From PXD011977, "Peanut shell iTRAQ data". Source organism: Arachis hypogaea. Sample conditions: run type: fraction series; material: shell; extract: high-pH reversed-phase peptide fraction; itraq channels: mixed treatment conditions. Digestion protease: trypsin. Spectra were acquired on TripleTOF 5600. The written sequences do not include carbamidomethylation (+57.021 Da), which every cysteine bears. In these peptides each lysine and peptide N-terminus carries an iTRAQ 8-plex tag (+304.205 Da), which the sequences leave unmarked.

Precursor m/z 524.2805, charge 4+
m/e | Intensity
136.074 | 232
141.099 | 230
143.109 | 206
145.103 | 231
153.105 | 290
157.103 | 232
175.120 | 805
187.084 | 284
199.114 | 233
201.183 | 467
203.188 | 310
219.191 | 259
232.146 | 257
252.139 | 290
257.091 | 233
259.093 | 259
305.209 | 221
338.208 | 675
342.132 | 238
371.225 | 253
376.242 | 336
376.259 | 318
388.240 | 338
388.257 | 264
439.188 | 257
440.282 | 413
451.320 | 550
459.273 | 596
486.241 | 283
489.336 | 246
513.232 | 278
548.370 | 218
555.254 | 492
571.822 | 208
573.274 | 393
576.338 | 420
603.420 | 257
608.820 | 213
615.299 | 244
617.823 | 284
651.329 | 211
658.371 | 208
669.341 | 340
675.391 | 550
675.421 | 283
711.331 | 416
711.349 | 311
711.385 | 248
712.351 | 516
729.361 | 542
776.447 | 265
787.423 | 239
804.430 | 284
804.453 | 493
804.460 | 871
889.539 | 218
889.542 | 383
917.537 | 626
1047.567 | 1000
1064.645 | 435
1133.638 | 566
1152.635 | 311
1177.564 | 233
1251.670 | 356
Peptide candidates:
- RVDELFSTIPEDGRR (99%)
Mods: only the fixed ones; Theoretical neutral mass: 2093.1172 Da; Precursor mass error: -11.6 ppm; Matched intensity: 39%; Protein match: NAD(P)-binding domain-containing protein (Ahy_B03g068348, A0A445A9P7); Location: 340-354; Protein's organism: Arachis hypogaea; Measured neutral mass: 2093.093 Da; Order not shown by the fragments: R1-D3, F6-I9, P10-E11, G13-R14
Assignments: y1 at 175.120, y3 at 388.240, y4²⁺ at 252.139, y6 at 729.361, b3 at 675.421, b3²⁺ at 338.208, b4 at 804.453, b5 at 917.537, b5²⁺ at 459.273, y4-NH3 at 486.241, y6-H2O at 711.349, y6-NH3 at 712.351, b3-NH3 at 658.371, b4-NH3 at 787.423, b6-NH3 at 1047.567, b7-H2O at 1133.638, a5 at 889.542, internal-PED at 342.132, internal-PEDGR at 555.254